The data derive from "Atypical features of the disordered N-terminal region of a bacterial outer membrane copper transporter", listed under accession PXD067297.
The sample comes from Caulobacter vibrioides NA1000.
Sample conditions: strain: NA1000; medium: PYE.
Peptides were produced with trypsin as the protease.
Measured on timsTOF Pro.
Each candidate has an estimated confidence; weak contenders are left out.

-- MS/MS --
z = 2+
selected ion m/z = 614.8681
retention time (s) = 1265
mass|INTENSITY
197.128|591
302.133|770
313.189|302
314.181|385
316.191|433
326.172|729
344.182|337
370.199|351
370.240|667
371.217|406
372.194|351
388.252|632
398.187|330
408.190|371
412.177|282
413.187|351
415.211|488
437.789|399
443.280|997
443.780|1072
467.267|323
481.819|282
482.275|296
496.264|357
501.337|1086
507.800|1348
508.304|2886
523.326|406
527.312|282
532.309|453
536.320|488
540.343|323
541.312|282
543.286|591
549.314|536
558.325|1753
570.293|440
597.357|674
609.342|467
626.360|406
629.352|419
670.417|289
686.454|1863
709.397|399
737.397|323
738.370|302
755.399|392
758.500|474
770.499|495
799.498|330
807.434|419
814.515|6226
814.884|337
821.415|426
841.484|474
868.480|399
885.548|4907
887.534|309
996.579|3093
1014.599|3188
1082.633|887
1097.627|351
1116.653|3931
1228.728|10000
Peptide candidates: {"LTEAGAK[Carbamidomethyl]IQIK": "90%"}
PTMs: carbamidomethylation on K7 | Elemental formula: C54H97N15O17 | Monoisotopic mass: 1227.7187 Da | Precursor mass error: +2.4 ppm | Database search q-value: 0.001 | Protein: Large ribosomal subunit protein bL12 (rplL, B8GZW2) | Residues: 117-127 | Protein's organism: Caulobacter vibrioides
Annotation: 197.128 = b2-H2O | 302.133 = int(TEA) | 314.181 = int(GAK[Carbamidomethyl]) | 316.191 = a3 | 326.172 = b3-H2O | 344.182 = b3 | 388.252 = y3 | 415.211 = b4 | 443.280 = y8++ | 443.780 = y8++ M+1 | 501.337 = y4 | 507.800 = y9++ | 543.286 = b6 | 549.314 = y10-H2O++ | 558.325 = y10++ | 686.454 = y5 | 814.515 = y7 | 841.484 = b8 | 885.548 = y8 | 996.579 = y9-H2O | 1014.599 = y9 | 1082.633 = b10 | 1097.627 = y10-H2O | 1228.728 = prec